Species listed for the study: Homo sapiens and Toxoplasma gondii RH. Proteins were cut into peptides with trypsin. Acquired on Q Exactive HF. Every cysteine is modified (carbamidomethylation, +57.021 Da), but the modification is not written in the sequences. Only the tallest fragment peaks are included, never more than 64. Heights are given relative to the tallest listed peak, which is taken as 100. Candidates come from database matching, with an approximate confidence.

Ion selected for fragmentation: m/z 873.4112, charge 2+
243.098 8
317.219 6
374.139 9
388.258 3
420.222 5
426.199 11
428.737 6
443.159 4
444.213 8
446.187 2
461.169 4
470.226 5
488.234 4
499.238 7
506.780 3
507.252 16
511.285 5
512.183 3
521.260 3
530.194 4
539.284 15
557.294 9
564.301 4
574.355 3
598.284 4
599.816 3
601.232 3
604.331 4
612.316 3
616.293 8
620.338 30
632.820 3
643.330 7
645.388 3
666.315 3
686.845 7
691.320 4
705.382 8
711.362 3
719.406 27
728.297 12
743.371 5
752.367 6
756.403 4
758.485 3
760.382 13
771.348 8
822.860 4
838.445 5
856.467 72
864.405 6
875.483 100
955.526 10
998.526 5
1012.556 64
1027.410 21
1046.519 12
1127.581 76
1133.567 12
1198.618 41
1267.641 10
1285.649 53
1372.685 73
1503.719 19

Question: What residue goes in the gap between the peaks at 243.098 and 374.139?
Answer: Gap 131.041: methionine (M), residue mass 131.040.

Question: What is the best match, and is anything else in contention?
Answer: (ac)-AEMSSADGVHVLSGTSR
Confidence: confident

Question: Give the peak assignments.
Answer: 243.098 [b(2)], 374.139 [b(3)], 420.222 [y(4)], 428.737 [y(8)++], 443.159 [b(4)-H2O], 461.169 [b(4)], 506.780 [y(10)++], 507.252 [y(5)], 530.194 [b(5)-H2O], 564.301 [y(11)++], 599.816 [y(12)++], 601.232 [b(6)-H2O], 620.338 [y(6)], 643.330 [y(13)++], 686.845 [y(14)++], 719.406 [y(7)], 752.367 [y(15)++], 856.467 [y(8)], 864.405 [prec-H2O++], 955.526 [y(9)], 1012.556 [y(10)], 1027.410 [b(10)], 1127.581 [y(11)], 1198.618 [y(12)], 1267.641 [y(13)-H2O], 1285.649 [y(13)], 1372.685 [y(14)], 1503.719 [y(15)]

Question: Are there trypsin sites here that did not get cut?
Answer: No, none.

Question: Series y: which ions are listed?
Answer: y4, y5, y6, y7, y8, y9, y10, y11, y12, y13, y14 and y15.

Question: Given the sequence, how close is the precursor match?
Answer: Expected m/z 873.4098; deviation +1.6 ppm.

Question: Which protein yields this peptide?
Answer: AP2 domain transcription factor AP2X-4 (BN1205_064720, B9Q7F5, Toxoplasma gondii), residues 2 to 18.